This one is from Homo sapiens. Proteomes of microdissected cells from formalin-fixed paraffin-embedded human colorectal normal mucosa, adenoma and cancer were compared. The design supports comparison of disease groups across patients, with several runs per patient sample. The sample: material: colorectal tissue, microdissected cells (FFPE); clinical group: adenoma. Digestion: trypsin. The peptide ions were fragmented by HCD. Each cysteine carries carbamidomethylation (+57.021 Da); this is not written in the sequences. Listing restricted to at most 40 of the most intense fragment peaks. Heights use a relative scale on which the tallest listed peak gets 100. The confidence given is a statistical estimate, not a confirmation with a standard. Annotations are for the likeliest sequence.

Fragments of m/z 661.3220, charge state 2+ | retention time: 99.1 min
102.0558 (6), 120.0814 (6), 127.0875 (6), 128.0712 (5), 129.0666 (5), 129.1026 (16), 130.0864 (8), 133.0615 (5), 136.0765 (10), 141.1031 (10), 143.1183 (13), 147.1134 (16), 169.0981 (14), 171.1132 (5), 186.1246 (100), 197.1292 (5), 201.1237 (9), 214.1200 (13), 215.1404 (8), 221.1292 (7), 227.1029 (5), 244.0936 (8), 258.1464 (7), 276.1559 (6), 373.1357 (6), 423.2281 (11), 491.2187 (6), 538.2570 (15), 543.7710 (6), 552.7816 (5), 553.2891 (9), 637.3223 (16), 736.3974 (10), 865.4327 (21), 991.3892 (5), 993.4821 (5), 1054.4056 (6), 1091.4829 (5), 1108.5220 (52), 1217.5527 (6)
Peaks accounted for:
186.1246: a2
1108.5220: y9
865.4327: y7
637.3223: y5
147.1134: y1
129.1026: y1-H2O
538.2570: y4
214.1200: b2
423.2281: y3
736.3974: y6
244.0936: int N(+0.98)Q
130.0864: y1-NH3
258.1464: y2-H2O
491.2187: int VDFE
120.0814: Imm-F
102.0558: Imm-E
373.1357: int N(+0.98)QE
276.1559: y2
1091.4829: y9-NH3
993.4821: y8
Leading candidate: NVN(+0.98)QEVVDFEK [0.85]; else NVNQ(+0.98)EVVDFEK [0.10]
The site of the modification is ambiguous.
Elemental formula: C57H88N14O22
Calculated monoisotopic mass: 1320.6198 Da
Mass error: +7.3 ppm
Backbone bonds with an ion: 9 of 10
Protein's organism: Homo sapiens
Precursor neutral mass: 1320.629 Da
Order not shown by the fragments: N1-V2